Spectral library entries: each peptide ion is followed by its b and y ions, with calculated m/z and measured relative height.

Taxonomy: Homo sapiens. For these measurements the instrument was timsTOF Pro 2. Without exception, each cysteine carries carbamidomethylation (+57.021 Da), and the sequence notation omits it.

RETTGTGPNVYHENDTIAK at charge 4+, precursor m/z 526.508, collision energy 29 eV
273.138  38% "b5^2"
323.661  49% "b6^2"
432.282  30% "y4"
464.230  33% "y8^2"
488.246  38% "b4"
545.268  35% "b5"
547.309  37% "y5"
595.296  28% "y10^2"
646.315  22% "b6"
652.318  70% "y11^2"
661.352  15% "y6"
700.844  100% "y12^2"
703.337  22% "b7"
729.355  34% "y13^2"
779.878  33% "y14^2"
790.394  28% "y7"
800.390  43% "b8"
808.389  16% "y15^2"
927.453  11% "y8"
1090.516  21% "y9"

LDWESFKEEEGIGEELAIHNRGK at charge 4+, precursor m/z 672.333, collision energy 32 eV
229.118  13% "b2"
306.172  21% "y5^2"
398.233  16% "y7^2"
415.198  20% "b3"
454.775  21% "y8^2"
474.278  13% "y4"
518.243  4% "b8^2"
519.296  13% "y9^2"
544.240  9% "b4"
583.817  12% "y10^2"
611.337  9% "y5"
612.328  100% "y11^2"
631.272  14% "b5"
668.870  21% "y12^2"
697.381  18% "y13^2"
724.421  13% "y6"
732.338  8% "b12^2"
760.849  12% "b13^2"
761.902  11% "y14^2"
778.341  8% "b6"
795.458  7% "y7"
826.424  6% "y15^2"
889.891  11% "b15^2"
890.945  11% "y16^2"
908.542  10% "y8"
954.992  17% "y17^2"
1028.526  3% "y18^2"
1035.478  10% "b8"
1037.585  6% "y9"
1038.494  6% "b18^2"
1072.043  7% "y19^2"
1136.564  13% "y20^2"
1223.649  9% "y11"
1293.563  4% "b10"
1350.585  10% "b11"
1393.755  10% "y13"

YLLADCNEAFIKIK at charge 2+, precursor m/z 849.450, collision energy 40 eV
260.197  37% "y2"
277.155  29% "b2"
388.292  85% "y3"
390.239  98% "b3"
461.276  100% "b4"
501.376  46% "y4"
648.444  63% "y5"
848.524  38% "y7"
850.376  72% "b7"
962.567  58% "y8"
979.419  48% "b8"
1122.598  27% "y9"
1237.625  17% "y10"
1308.662  47% "y11"
1551.788  42% "b13"

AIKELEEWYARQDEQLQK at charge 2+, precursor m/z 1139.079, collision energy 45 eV
388.255  100% "y3"
516.314  59% "y4"
555.350  86% "b5"
645.357  79% "y5"
684.393  25% "b6"
760.384  39% "y6"
1162.578  37% "b9"

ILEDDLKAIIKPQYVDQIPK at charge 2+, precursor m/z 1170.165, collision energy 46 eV
485.308  99% "y4"
586.272  53% "b5"
699.356  100% "b6"
1011.572  45% "b9"
1087.578  82% "y9"
1124.656  41% "b10"